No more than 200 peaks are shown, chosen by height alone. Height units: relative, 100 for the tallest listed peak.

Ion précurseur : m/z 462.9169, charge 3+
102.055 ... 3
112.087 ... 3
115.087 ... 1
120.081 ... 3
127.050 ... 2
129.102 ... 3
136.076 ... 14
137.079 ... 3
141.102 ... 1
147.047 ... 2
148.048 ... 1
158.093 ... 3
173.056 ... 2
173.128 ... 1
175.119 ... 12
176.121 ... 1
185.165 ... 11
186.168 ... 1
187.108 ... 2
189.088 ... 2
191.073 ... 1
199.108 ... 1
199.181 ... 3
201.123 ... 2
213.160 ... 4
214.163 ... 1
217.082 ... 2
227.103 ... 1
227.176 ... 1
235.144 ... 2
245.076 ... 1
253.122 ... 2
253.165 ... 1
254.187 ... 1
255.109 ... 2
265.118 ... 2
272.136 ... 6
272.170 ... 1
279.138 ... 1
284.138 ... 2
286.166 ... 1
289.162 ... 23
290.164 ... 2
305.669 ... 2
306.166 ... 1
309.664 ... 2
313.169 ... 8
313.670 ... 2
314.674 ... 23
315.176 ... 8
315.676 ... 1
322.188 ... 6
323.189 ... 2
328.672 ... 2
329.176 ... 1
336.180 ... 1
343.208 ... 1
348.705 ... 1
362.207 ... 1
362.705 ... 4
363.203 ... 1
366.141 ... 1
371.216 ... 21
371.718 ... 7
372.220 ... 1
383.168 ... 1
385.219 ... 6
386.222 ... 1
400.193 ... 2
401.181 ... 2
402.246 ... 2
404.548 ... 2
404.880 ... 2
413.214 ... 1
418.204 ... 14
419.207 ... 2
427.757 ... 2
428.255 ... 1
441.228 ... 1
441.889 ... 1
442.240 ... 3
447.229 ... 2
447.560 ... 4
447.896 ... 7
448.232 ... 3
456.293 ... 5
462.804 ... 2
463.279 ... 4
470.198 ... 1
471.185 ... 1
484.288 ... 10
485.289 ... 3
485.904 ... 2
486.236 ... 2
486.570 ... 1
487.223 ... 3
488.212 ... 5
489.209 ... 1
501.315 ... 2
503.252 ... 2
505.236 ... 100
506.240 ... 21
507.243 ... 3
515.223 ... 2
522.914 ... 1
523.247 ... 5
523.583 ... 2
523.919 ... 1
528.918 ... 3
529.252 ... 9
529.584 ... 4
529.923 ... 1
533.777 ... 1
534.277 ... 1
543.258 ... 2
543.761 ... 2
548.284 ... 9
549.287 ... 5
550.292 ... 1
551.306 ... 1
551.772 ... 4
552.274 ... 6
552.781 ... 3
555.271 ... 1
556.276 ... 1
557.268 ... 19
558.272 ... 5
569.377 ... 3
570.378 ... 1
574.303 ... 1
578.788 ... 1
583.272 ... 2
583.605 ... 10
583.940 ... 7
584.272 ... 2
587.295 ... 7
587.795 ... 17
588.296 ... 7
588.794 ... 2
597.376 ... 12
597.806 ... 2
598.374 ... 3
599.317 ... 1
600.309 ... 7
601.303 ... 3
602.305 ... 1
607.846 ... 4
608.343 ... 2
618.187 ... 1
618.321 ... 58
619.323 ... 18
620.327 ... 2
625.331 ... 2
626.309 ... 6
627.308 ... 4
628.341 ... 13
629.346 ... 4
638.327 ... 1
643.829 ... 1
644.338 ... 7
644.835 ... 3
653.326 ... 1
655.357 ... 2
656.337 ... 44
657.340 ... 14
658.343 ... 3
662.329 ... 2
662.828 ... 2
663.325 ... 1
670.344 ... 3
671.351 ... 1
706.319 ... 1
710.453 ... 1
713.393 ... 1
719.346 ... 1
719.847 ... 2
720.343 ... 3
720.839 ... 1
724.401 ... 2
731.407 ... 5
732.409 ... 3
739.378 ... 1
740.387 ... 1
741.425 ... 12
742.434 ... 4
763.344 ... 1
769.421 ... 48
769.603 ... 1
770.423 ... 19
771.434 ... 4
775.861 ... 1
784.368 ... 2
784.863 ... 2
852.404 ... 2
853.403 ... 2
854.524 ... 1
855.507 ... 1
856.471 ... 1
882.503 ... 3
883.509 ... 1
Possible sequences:
1) GDLRDVLLSENR (99%)
Modified residues: none | Chemical formula: C57H99N19O21 | Monoisotopic mass: 1385.7263 Da | Share of listed intensity explained: 58% | Bond coverage: 10 of 11 | From protein: Pyruvate flavodoxin/ferredoxin oxidoreductase domain protein (Amuc_0799, B2UQ98) | Neutral mass: 1385.729 Da
Identified fragments:
- 175.119: y1
- 289.162: y2
- 418.204: y3
- 505.236: y4
- 253.122: y4^2
- 618.321: y5
- 309.664: y5^2
- 731.407: y6
- 551.306: y9^2
- 607.846: y10^2
- 173.056: b2
- 442.240: b4
- 557.268: b5
- 279.138: b5^2
- 656.337: b6
- 328.672: b6^2
- 769.421: b7
- 882.503: b8
- 158.093: y1-NH3
- 272.136: y2-NH3
- 400.193: y3-H2O
- 401.181: y3-NH3
- 487.223: y4-H2O
- 488.212: y4-NH3
- 600.309: y5-H2O
- 713.393: y6-H2O
- 638.327: b6-H2O
- 597.806: b11-H2O^2
- 628.341: a6
- 741.425: a7
- 173.128: internal LS-CO
- 185.165: internal VL-CO
- 189.088: internal SE-CO
- 199.181: internal LL-CO
- 201.123: internal LS
- 213.160: internal VL
- 217.082: internal SE
- 227.176: internal LL
- 385.219: internal DLR
- 484.288: internal LRDV
- 102.055: imm. E
- 112.087: imm. R-NH3
- 176.121: y1+i
- 186.168: internal VL-CO+i
- 214.163: internal VL+i
- 290.164: y2+i
- 329.176: b6^2+i
- 386.222: internal DLR+i
- 419.207: y3+i
- 485.289: internal LRDV+i
- 506.240: y4+i
- 507.243: y4+2i
- 558.272: b5+i
- 608.343: y10^2+i
- 619.323: y5+i
- 620.327: y5+2i
- 629.346: a6+i
- 657.340: b6+i
- 658.343: b6+2i
- 732.409: y6+i
- 742.434: a7+i
- 770.423: b7+i
- 883.509: b8+i

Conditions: Sample: Akkermansia muciniphila ATCC BAA-835. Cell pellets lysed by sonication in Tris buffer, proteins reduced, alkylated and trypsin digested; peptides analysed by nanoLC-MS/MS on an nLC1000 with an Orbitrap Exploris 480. Sample conditions: strain: MucT (ATCC BAA-835); material: cells; medium: basal medium; treatment: vehicle control; time: 21 h. Cleaved with trypsin. How were the spectra acquired? On Orbitrap Exploris 480, using HCD.